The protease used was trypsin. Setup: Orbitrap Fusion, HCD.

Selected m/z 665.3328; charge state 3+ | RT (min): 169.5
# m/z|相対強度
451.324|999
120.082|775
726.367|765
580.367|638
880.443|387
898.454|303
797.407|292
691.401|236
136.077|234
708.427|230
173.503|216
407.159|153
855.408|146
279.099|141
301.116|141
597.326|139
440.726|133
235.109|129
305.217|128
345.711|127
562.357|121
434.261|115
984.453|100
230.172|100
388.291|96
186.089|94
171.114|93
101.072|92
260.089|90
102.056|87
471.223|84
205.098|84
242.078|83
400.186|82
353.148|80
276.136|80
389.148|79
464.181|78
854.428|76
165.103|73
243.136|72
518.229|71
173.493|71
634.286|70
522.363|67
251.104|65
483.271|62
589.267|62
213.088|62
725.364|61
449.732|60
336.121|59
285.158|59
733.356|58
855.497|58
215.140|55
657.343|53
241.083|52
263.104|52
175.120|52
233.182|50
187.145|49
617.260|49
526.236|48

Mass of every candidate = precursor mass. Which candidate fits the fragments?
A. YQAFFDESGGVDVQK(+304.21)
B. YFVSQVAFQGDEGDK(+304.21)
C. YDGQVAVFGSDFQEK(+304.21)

Candidate C. Tally of matched b and y ions: 1 for A, 1 for B and 9 for C.

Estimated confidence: very strong, 99%
Peak identities:
101.072  imm(Q)
102.056  imm(E)
120.082  imm(F)
136.077  imm(Y)
171.114  int VA
186.089  int GQ
205.098  int FG
235.109  int DF-CO
242.078  int GSD-H2O
251.104  a2
260.089  int GSD
263.104  int DF
276.136  int FQ
279.099  b2
285.158  int GQV
301.116  int DGQ
305.217  tag ion
336.121  b3
345.711  y3-H2O++
400.186  int DGQV
407.159  int FGSD
451.324  y1
464.181  b4
562.357  y2-H2O
580.367  y2
617.260  b6-NH3
634.286  b6
691.401  y3-NH3
708.427  y3
733.356  b7
855.497  y4